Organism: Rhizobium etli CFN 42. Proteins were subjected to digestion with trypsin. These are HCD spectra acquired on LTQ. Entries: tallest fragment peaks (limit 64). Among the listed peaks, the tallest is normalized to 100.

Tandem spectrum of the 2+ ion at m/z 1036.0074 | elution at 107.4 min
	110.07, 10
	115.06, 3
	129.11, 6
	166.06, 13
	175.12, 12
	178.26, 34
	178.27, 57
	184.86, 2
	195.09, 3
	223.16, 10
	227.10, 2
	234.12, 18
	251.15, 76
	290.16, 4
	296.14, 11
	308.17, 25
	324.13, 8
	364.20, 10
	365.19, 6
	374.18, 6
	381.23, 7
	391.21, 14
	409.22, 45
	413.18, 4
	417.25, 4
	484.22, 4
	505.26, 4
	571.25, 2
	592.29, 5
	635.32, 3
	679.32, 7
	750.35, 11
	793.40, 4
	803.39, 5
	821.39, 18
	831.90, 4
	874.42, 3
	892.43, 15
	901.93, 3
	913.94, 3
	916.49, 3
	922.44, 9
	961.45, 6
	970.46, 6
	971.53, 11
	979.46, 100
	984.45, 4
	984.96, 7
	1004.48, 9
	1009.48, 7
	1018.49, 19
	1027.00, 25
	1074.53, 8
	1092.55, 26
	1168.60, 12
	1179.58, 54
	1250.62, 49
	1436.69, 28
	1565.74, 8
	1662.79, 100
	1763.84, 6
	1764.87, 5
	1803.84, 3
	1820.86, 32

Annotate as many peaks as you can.
175.12 is y1; 505.26 is y4; 592.29 is y5; 679.32 is y6; 750.35 is y7; 922.44 is y9; 1179.58 is y12; 1436.69 is y14; 1565.74 is y15; 1662.79 is y16; 831.90 is y16++; 1763.84 is y17; 1820.86 is y18; 251.15 is b2; 308.17 is b3; 409.22 is b4; 635.32 is b6; 821.39 is b7; 892.43 is b8; 979.46 is b9; 1092.55 is b10; 1250.62 is b12; 1803.84 is y18-NH3; 901.93 is y18-H2O++; 970.46 is y19-H2O++; 290.16 is b3-H2O; 391.21 is b4-H2O; 803.39 is b7-H2O; 874.42 is b8-H2O; 961.45 is b9-H2O; 1074.53 is b10-H2O; 223.16 is a2; 381.23 is a4; 793.40 is a7; 1027.00 is parent-H2O++; 195.09 is int HG; 227.10 is int PE; 296.14 is int HGT; 413.18 is int PEW; 484.22 is int PEWA; 571.25 is int PEWAS; 110.07 is imm H

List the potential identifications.
LHGTPEWASIGTAASSGC[Carbamidomethyl]IR
Reliability: 0.99

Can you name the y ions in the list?
y1, y4, y5, y6, y7, y9, y12, y14, y15, y16, y17 and y18.